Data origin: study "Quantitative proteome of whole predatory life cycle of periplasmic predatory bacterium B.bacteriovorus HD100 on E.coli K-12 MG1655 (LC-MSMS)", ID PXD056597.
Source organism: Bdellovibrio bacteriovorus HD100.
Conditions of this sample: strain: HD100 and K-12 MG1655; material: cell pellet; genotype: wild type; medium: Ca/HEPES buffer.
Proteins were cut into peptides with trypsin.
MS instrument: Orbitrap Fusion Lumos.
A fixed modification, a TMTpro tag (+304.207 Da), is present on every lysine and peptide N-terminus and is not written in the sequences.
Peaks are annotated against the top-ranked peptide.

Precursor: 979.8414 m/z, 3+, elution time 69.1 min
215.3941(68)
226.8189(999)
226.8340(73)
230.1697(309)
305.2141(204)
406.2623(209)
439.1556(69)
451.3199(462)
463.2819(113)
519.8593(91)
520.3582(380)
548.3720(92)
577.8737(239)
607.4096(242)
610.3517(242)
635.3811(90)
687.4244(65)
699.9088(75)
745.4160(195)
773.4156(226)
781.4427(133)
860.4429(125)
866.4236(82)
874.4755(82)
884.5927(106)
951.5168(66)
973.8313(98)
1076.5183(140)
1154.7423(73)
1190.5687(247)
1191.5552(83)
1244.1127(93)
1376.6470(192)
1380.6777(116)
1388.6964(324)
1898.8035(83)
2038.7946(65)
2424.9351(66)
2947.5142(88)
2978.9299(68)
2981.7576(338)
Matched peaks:
451.3199 y_1
607.4096 y_3
520.3582 y_4(2+)
1154.7423 y_5
577.8737 y_5(2+)
635.3811 y_6(2+)
699.9088 y_7(2+)
781.4427 y_8(2+)
874.4755 y_9(2+)
406.2623 b_1
463.2819 b_2
610.3517 b_3
773.4156 b_4
860.4429 b_5
1076.5183 b_7
1190.5687 b_8
1376.6470 b_9
1898.8035 b_13
1244.1127 b_16(2+)
745.4160 a_4
973.8313 precursor-H2O(3+)
305.2141 whole tag
Best hit: TGFYSSENWYEDDKGVK
ID confidence: 0.99
Next best: none found
PTMs: only the fixed ones; Chemical formula: C115[13C]21H200N24[15N]6O41; Explained intensity: 55%; Cleavages seen: 14 of 16; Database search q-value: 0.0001